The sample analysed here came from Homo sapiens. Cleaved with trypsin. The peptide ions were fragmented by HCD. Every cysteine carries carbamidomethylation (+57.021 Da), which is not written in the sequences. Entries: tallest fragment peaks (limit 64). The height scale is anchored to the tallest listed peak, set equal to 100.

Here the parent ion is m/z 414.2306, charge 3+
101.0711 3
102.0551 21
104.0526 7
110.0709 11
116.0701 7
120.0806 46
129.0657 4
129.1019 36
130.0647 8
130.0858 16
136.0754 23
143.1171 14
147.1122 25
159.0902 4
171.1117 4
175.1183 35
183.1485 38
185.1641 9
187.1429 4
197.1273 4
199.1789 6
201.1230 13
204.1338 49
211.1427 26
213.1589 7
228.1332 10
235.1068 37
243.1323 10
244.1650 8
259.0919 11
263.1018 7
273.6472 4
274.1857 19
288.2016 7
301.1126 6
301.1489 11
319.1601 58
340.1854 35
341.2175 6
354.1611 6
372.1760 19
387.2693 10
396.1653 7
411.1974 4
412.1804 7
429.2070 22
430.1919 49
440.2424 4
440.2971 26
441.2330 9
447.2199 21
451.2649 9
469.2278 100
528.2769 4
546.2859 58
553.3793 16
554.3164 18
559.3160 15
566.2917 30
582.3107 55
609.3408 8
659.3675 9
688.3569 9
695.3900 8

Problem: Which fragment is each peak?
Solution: y1 (147.1122), y2 (204.1338), y3 (319.1601), y4 (447.2199), y5 (546.2859), y5²⁺ (273.6472), y6 (659.3675), b2 (211.1427), b3 (340.1854), b4 (469.2278), b5 (582.3107), b6 (695.3900), y1-H2O (129.1019), y1-NH3 (130.0858), y3-H2O (301.1489), y4-H2O (429.2070), y4-NH3 (430.1919), a2 (183.1485), a4 (441.2330), a5 (554.3164), int. IV-CO (185.1641), int. IV (213.1589), int. VQ (228.1332), int. IE (243.1323), int. EE (259.0919), int. QN(deam)G (301.1126), int. IVQ (341.2175), int. IEE (372.1760), Imm-Q (101.0711), Imm-E (102.0551)

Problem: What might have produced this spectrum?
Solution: PIEEIIVQN(deam)GK (confident, 99%)

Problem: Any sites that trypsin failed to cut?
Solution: None.

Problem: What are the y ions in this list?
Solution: y1, y2, y3, y4, y5 and y6.